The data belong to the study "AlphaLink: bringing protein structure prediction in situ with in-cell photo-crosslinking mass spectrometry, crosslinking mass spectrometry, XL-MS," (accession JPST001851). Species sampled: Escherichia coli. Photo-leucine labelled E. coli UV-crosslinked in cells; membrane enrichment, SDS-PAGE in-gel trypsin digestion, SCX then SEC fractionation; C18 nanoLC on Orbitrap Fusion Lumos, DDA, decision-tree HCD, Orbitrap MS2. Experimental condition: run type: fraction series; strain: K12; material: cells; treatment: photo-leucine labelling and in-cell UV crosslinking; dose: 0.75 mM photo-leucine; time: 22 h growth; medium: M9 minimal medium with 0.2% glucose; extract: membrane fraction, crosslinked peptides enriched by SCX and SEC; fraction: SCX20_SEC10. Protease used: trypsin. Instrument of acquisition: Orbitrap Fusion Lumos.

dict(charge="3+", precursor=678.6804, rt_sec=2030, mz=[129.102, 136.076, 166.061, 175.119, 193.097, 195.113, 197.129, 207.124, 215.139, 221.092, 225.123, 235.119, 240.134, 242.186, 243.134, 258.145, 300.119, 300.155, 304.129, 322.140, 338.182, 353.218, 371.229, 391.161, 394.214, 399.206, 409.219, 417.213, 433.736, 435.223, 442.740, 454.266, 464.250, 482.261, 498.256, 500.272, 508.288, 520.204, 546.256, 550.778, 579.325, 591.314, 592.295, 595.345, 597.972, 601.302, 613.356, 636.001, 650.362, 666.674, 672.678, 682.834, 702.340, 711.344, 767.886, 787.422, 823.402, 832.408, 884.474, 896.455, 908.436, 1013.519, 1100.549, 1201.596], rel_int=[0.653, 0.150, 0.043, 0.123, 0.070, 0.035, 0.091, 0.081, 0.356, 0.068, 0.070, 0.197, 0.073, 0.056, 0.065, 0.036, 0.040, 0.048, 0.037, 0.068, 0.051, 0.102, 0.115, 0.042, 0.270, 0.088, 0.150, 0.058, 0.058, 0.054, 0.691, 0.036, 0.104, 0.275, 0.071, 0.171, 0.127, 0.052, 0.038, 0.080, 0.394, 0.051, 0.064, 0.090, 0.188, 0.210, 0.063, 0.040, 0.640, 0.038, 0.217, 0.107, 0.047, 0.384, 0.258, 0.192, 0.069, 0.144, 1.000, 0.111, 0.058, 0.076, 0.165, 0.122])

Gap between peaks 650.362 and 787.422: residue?
Taking the difference yields 137.060, in agreement with histidine (H), residue mass 137.059.

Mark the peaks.
175.12,y1
338.18,y2
409.22,y3
508.29,y4
579.33,y5
650.36,y6
787.42,y7
394.21,y7++
884.47,y8
442.74,y8++
1013.52,y9
1100.55,y10
550.78,y10++
1201.60,y11
601.30,y11++
682.83,y12++
711.34,y13++
767.89,y14++
832.41,y15++
896.46,y16++
597.97,y16+++
243.13,b2
371.23,b3
500.27,b4
613.36,b5
498.26,y9-H2O++
592.30,y11-H2O++
702.34,y13-H2O++
823.40,y15-H2O++
225.12,b2-H2O
353.22,b3-H2O
482.26,b4-H2O
595.35,b5-H2O
215.14,a2
672.68,parent-H2O+++
193.10,internal GY-CO
207.12,internal PH-CO
221.09,internal GY
235.12,internal PH
240.13,internal KE-H2O
242.19,internal LK
258.15,internal KE
300.16,internal ELG
304.13,internal GYT-H2O
322.14,internal GYT
435.22,internal LGYT
136.08,Imm-Y

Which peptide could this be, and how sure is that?
1) ELKELGYTSEPHAAVAYR: 0.99